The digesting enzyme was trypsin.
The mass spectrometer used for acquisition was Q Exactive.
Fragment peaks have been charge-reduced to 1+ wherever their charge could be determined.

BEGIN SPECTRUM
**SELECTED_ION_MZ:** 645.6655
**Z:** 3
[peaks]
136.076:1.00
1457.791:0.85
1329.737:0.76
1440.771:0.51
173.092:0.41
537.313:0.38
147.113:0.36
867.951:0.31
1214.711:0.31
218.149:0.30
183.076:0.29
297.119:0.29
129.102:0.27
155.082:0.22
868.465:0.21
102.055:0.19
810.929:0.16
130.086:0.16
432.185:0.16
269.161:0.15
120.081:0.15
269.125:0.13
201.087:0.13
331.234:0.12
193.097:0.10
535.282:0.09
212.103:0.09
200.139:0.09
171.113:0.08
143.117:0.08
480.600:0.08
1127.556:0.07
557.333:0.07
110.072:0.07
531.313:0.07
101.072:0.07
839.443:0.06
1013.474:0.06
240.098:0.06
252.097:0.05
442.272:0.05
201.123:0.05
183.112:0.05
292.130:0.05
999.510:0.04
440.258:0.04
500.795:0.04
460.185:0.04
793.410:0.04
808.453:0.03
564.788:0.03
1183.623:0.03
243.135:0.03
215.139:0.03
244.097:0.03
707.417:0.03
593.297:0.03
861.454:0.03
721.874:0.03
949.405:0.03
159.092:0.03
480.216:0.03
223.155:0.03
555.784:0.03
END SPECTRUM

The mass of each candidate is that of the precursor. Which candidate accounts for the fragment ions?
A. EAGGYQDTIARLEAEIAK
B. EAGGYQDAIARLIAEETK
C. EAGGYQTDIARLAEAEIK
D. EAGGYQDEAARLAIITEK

A

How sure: confident, 99%
Labelled peaks:
imm Y 136.076
y13 1457.791
y12 1329.737
y13-NH3 1440.771
a2 173.092
y1 147.113
y16²⁺ 867.951
y11 1214.711
y2 218.149
b2-H2O 183.076
b4-H2O 297.119
y1-H2O 129.102
a1 102.055
y14²⁺ 810.929
y1-NH3 130.086
b2 201.087
y3 331.234
y2-H2O 200.139
y10²⁺ 557.333
y5 531.313
imm Q 101.072
y15²⁺ 839.443
b3-H2O 240.098
y2-NH3 201.123
int(YQ) 292.130
y9²⁺ 500.795
b5-H2O 460.185
int(LE) 243.135
int(TI) 215.139